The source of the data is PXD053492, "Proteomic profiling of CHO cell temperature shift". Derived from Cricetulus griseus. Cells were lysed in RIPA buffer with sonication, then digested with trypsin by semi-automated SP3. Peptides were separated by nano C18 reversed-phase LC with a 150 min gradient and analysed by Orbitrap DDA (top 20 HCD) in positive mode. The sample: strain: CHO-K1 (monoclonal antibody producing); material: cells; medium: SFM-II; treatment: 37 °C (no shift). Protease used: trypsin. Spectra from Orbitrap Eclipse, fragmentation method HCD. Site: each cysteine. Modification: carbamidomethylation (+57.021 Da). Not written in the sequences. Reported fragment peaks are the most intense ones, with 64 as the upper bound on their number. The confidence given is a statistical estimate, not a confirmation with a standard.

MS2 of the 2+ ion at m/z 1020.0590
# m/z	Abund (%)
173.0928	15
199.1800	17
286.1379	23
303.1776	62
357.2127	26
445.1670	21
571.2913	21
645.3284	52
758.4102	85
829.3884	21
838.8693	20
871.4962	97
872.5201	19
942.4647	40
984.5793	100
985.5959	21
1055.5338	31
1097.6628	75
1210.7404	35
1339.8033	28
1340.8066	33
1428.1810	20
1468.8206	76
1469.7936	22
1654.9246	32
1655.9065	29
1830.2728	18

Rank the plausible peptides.
LGDVWEELLLLLQVDQR
Est. probability: 99%

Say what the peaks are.
- b3+, 286.1379
- y2+, 303.1776
- internal WEE, 445.1670
- b5+, 571.2913
- y5+, 645.3284
- y6+, 758.4102
- b7+, 829.3884
- y7+, 871.4962
- b8+, 942.4647
- y8+, 984.5793
- b9+, 1055.5338
- y9+, 1097.6628
- y10+, 1210.7404
- y11+, 1339.8033
- y11+ isotope, 1340.8066
- y12+, 1468.8206
- y13+, 1654.9246

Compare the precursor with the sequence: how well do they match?
The theoretical m/z is 1020.0622, which gives an error of -3.2 ppm.

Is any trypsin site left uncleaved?
No missed cleavages.

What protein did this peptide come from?
Mixed lineage kinase domain-like (Mlkl, G3I373), residues 104 to 120.

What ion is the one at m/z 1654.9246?
Peak at m/z 1654.9246, assigned y13+: the last 13 residues (WEELLLLLQVDQR), charge 1+.